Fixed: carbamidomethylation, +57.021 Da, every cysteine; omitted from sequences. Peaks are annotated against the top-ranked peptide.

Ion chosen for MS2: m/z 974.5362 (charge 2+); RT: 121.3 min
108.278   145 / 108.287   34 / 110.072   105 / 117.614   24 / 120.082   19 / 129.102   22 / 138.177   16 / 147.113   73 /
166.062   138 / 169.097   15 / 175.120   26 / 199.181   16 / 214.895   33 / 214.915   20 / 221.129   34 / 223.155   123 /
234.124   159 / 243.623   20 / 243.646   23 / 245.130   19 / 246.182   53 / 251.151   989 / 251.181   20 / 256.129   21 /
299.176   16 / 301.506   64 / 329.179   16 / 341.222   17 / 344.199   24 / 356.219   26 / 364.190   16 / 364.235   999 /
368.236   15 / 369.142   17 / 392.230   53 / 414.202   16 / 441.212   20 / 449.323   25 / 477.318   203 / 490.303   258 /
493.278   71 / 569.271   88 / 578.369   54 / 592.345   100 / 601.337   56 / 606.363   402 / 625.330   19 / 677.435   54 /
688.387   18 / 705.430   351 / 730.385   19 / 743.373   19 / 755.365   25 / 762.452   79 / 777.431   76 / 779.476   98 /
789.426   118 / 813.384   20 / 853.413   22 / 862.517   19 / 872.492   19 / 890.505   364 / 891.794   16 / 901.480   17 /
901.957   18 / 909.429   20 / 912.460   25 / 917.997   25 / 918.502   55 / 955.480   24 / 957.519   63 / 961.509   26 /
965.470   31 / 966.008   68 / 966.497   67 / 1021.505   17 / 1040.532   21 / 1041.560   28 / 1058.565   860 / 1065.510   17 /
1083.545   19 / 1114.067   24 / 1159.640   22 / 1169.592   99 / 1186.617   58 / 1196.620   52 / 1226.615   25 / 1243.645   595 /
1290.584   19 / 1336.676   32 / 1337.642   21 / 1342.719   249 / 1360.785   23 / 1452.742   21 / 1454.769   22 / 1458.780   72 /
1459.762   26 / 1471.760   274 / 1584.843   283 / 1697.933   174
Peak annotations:
147.113 y1
246.182 y2
490.303 y4
789.426 y7
961.509 y9
1058.565 y10
1186.617 y11
1243.645 y12
1342.719 y13
1471.760 y14
1584.843 y15
1697.933 y16
917.997 y17²⁺
251.151 b2
364.235 b3
477.318 b4
606.363 b5
705.430 b6
762.452 b7
890.505 b8
1159.640 b11
1458.780 b14
901.480 b17²⁺
129.102 y1-H2O
601.337 y5-NH3
1169.592 y11-NH3
1226.615 y12-NH3
872.492 b8-H2O
223.155 a2
449.323 a4
578.369 a5
677.435 a6
862.517 a8
169.097 int PA
245.130 int PF
344.199 int PFV
356.219 int IIE
414.202 int EVGQ
441.212 int PATGN
493.278 int HIIE
569.271 int PATGNQ
110.072 H immonium
120.082 F immonium
918.502 y17²⁺+i
Sequence: LHIIEVGQPATGNQPFVK (confidence 99%)
PTMs: none; Elemental formula: C89H142N24O25; Share of listed intensity explained: 79%; Cleavages seen: 13 of 17; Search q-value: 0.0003; Species: Gallus gallus; Measured neutral mass: 1947.058 Da

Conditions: A survey of the proteomes of about 100 taxonomically diverse organisms from all kingdoms of life (bacteria, archaea, protists, fungi, plants, animals), measured with one standardized workflow using a microstructured chromatography column. Eukaryotic digests were split into 8 high-pH reversed-phase fractions, while prokaryotes were measured as single runs. The data are used to compare proteome composition across species and to train peptide property prediction. Automated in-StageTip (PreOmics iST) lysis, reduction and alkylation at 95 °C, trypsin/LysC digestion; eukaryotic peptides fractionated into 8 high-pH reversed-phase fractions; nanoLC on uPAC micropillar columns, label-free DDA on Q Exactive HF-X. Experimental condition: organism: Gallus gallus; fraction: high-pH fraction 7. The digest was prepared with trypsin. Fragmentation by HCD.